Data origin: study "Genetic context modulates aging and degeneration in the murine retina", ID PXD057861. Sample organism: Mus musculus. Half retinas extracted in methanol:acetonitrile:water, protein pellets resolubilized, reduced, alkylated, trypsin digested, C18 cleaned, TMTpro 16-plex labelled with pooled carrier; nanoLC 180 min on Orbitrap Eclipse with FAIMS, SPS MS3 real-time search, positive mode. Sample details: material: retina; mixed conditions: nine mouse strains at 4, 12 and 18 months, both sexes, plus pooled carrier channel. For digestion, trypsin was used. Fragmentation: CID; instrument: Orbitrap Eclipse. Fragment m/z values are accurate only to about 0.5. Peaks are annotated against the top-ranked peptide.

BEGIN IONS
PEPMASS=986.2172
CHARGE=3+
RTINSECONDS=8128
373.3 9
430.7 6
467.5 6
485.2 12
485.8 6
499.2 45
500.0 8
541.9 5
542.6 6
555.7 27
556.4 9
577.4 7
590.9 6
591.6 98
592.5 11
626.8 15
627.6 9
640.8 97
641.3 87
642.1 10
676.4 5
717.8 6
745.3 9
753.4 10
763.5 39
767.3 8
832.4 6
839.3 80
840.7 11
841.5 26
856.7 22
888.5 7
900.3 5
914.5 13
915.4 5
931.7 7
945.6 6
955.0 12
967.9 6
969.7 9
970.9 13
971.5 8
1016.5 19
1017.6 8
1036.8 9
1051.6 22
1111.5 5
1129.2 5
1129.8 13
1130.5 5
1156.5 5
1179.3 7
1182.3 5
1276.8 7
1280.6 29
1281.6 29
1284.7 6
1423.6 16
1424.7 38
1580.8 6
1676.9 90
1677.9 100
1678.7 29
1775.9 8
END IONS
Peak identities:
- y_8, 856.7
- y_9 +C[Carbamidomethyl], 1016.5
- y_10 +I, 1129.8
- y_11 +F, 1276.8
- y_12 +F, 1423.6
- y_15 +PGV, 1676.9
- y_15 2+, 839.3
- y_16 +V, 1775.9
- y_16 2+, 888.5
- b_3 +[TMTpro]-EEI, 676.4
- b_4 +S, 763.5
- b_6 2+ +PH, 499.2
- b_7 2+ +L, 555.7
- b_8 2+ +A, 591.6
- b_9 +V, 1280.6
- b_9 2+, 640.8
- b_11 2+ +PG, 717.8
- b_12 2+ +V, 767.3
- b_13 2+ +F, 840.7
- b_14 2+ +F, 914.5
- b_15 2+ +I, 970.9
- b_18 2+ +C[Carbamidomethyl]PL, 1156.5
- b_21 2+ +TGV, 1284.7
- y_10-H2O, 1111.5
- b_4-H2O, 745.3
- y_9 13C, 1017.6
- b_9 13C, 1281.6
- y_15 13C, 1677.9
ID: [TMTpro]-EEISPHLAVPGVFFIC[Carbamidomethyl]PLTGVTLR, 99%
Formula: C131[13C]7H219N31[15N]2O36S
Matched intensity: 65%
Backbone bonds with an ion: 14 of 23
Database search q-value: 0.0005
Protein's organism: Mus musculus
Observed mass: 2955.630 Da
Residues whose order the peaks leave open: E1-I3, P5-H6, P10-G11, P17-L18, T19-V21, T22-R24